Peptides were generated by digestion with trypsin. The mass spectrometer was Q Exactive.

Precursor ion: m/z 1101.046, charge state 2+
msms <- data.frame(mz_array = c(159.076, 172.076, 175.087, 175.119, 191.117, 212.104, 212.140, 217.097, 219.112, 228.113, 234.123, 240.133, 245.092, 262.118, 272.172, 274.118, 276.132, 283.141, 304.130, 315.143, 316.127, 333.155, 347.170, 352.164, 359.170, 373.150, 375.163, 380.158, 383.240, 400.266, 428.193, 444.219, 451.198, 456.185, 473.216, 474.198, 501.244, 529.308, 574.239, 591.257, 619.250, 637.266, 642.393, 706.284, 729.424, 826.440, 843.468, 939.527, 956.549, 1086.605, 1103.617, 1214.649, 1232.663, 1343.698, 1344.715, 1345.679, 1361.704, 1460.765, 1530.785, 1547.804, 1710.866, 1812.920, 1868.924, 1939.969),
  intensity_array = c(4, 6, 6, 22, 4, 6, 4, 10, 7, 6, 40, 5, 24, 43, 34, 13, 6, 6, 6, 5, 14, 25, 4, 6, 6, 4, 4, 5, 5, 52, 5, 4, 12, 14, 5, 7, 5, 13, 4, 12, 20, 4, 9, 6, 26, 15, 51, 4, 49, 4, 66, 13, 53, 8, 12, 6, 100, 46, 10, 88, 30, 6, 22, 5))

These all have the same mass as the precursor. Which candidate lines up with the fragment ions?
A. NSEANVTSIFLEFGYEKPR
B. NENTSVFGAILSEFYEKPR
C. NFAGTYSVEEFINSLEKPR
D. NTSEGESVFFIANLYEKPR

NFAGTYSVEEFINSLEKPR, listed as C. b and y ion matches: 4 for A, 4 for B, 18 for C and 5 for D.

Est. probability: 99%
Assignments:
- y11, 1361.70
- y13, 1547.80
- y9, 1103.62
- y10, 1232.66
- y3, 400.27
- y7, 843.47
- y8, 956.55
- y12, 1460.77
- b2, 262.12
- a2, 234.12
- y2, 272.17
- y14, 1710.87
- y6, 729.42
- b3, 333.16
- b2-NH3, 245.09
- y1, 175.12
- y16, 1868.92
- y7-NH3, 826.44
- b3-NH3, 316.13
- y4, 529.31
- y10-H2O, 1214.65
- y13-NH3, 1530.79
- y5, 642.39
- y11-H2O, 1343.70
- internal-FA, 219.11
- b5-NH3, 474.20
- internal-FAG, 276.13
- b5-H2O, 473.22
- y17, 1939.97
- y3-NH3, 383.24
- b3-H2O, 315.14
- internal-GT, 159.08
- b4-NH3, 373.15
- internal-FA-CO, 191.12
- b6-NH3, 637.27
- y8-NH3, 939.53